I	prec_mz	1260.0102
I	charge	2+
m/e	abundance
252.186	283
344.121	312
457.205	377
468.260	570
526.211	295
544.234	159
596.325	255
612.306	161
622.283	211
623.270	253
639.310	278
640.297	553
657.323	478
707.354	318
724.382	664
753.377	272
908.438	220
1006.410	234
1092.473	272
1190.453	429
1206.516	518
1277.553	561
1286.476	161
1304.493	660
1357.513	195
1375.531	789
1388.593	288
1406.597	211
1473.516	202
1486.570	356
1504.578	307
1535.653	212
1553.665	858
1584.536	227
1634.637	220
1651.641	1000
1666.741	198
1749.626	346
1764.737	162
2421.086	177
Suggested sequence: LSLNNDIFEANS[Phospho]DS[Phospho]DQQSETK[Label:2H(4)]
Est. probability: 99%
Mods: phosphorylation on S12, phosphorylation on S14 and a SILAC label on K21; Elemental formula: C96H149[2H]4N27O48P2; Calculated monoisotopic mass: 2518.0088 Da; Mass error: -1.2 ppm; Bonds covered: 8 of 20; Protein match: M-phase phosphoprotein 8 (MPHOSPH8, Q99549); Residues: 125-145; Precursor neutral mass: 2518.006 Da
Peak identities:
* 252.186 = y2
* 344.121 = NND internal
* 457.205 = LNND internal
* 468.260 = y4
* 596.325 = y5
* 639.310 = b6-18
* 640.297 = b6-17
* 657.323 = b6
* 707.354 = y6-17
* 724.382 = y6
* 753.377 = b7-17
* 908.438 = y8-98
* 1006.410 = y8
* 1190.453 = y10-98
* 1304.493 = y11-98
* 1375.531 = y12-98
* 1473.516 = y12
* 1504.578 = y13-98
* 1584.536 = y13-18
* 1651.641 = y14-98
* 1749.626 = y14
* 1764.737 = y15-98

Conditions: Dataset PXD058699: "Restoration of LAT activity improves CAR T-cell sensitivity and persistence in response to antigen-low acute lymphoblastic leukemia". The sample was prepared from Homo sapiens. Proteins were proteolysed with trypsin. Acquired on Q Exactive HF-X. Multiply charged fragments may be listed at their singly charged m/z, since the data were charge-deconvoluted.